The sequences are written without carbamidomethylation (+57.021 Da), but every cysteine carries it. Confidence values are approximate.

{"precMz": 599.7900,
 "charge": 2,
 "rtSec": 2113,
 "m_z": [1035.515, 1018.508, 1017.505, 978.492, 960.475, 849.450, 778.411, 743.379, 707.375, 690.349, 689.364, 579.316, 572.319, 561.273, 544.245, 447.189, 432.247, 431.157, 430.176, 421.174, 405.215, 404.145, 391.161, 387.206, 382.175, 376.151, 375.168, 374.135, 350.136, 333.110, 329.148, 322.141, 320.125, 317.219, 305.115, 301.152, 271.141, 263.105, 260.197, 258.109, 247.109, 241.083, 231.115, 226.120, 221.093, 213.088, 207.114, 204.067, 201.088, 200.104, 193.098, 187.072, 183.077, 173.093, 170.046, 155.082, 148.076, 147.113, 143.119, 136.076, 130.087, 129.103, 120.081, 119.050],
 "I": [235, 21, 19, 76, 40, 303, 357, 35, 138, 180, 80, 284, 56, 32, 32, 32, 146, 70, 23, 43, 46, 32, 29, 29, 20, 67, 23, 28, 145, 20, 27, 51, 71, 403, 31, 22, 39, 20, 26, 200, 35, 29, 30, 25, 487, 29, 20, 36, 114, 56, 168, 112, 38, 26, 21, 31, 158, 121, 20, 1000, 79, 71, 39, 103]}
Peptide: YGEAAQFDGLK
Chance of being right: 99%
Modifications: none | Elemental formula: C54H79N13O18 | Monoisotopic mass: 1197.5666 Da | Precursor mass error: -1.0 ppm | Share of listed intensity explained: 82% | Bonds covered: 10 of 10 | Protein: Protein-arginine deiminase type-1 (PADI1, Q9ULC6) | Measured neutral mass: 1197.565 Da | Stretches of unproven order: none
What each peak is: imm. F (120.08); y1-H2O (129.10); y1-NH3 (130.09); imm. Y (136.08); y1 (147.11); internal-EA-CO (173.09); internal-EA-H2O (183.08); internal-GE (187.07); a2 (193.10); internal-AQ (200.10); internal-EA (201.09); b2 (221.09); internal-GEA (258.11); y2 (260.20); internal-FD (263.11); internal-AAQ (271.14); y3 (317.22); internal-FDG (320.13); a3 (322.14); internal-GEAA (329.15); b3 (350.14); internal-QFD (391.16); b4 (421.17); y4 (432.25); y5 (579.32); y6-H2O (689.36); y6-NH3 (690.35); y6 (707.38); y7 (778.41); y8 (849.45); y9-H2O (960.48); y9 (978.49); y10-H2O (1017.51); y10-H2O isotope (1018.51); y10 (1035.52)

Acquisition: The sample under study is from Homo sapiens. Dissociation method: HCD.